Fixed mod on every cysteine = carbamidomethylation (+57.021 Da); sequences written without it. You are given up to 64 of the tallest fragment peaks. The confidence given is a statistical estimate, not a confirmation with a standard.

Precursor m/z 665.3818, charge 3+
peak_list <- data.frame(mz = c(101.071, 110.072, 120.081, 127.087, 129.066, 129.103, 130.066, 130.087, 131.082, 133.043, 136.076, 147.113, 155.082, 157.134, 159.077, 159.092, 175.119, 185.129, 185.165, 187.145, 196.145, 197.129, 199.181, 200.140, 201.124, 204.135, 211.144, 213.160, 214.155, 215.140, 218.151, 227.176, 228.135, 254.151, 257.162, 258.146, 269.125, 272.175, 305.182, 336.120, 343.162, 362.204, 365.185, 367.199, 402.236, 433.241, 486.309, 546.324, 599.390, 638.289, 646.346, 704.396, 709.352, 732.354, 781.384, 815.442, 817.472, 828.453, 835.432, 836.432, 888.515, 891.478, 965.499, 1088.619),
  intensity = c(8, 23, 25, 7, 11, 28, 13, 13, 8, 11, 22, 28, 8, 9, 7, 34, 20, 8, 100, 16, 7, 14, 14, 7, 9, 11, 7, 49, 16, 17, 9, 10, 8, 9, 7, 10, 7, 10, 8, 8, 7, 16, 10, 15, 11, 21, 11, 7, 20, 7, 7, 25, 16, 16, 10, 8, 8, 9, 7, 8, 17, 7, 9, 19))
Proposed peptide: LVLTLGGDHSIAIGTIAGSAK 0.99
Modifications: none
Formula: C88H152N24O28
Calculated monoisotopic mass: 1993.1208 Da
Mass error: +1.4 ppm
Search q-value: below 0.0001
Annotation:
ion	m/z
immonium H	110.072
y1-H2O	129.103
y1-NH3	130.087
y1	147.113
a2	185.165
y2-H2O	200.140
y2-NH3	201.124
b2	213.160
y2	218.151
internal LGG	228.135
y3	305.182
internal LGGD	343.162
y4	362.204
y5	433.241
y6	546.324
y8	704.396
y9	817.472
y10	888.515

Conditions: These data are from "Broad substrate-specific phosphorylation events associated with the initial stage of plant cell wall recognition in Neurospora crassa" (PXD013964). The sample was obtained from Neurospora crassa. Recorded for this sample: strain: FGSC 2489; genotype: wild type; medium: Vogel's salts, pre-grown on 2% sucrose; treatment: cellobiose; dose: 0.5%; time: 2 minute. The protease used was trypsin. MS/MS acquired on Q Exactive.